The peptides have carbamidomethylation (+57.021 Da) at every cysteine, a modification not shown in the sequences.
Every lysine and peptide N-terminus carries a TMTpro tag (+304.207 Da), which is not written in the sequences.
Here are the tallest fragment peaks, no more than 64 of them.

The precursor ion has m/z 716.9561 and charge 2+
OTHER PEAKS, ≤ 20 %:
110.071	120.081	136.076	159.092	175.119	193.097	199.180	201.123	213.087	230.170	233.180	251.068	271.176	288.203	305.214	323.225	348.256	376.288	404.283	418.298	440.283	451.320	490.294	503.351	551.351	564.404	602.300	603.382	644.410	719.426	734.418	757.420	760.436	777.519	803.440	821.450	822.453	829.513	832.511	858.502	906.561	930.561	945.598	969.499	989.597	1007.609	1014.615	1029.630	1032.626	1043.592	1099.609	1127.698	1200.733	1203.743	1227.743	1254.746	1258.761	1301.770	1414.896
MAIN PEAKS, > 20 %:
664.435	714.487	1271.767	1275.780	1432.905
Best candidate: VVTDLISLIR [0.99]
Chemical formula: C59[13C]7H118N14[15N]2O18 | Error: -0.6 ppm | Explained intensity: 38% | Cleavages seen: 9 of 9 | Measured neutral mass: 1431.898 Da | Residues whose order the peaks leave open: none
Peak labels: 1432.905: prec, 714.487: y6, 719.426: b4, 175.119: y1, 404.283: b1, 1029.630: y9, 832.511: b5, 1014.615: b7-18, 930.561: y8, 305.214: tag ion, 1032.626: b7, 1127.698: b8-18, 376.288: a1, 945.598: b6, 503.351: b2, 829.513: y7, 271.176: y2-17, 288.203: y2

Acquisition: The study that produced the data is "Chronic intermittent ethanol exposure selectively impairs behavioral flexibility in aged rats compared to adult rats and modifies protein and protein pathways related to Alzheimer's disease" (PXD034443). Sample from Rattus norvegicus. Proteolytic enzyme: trypsin. What were the spectra measured on? Q Exactive HF.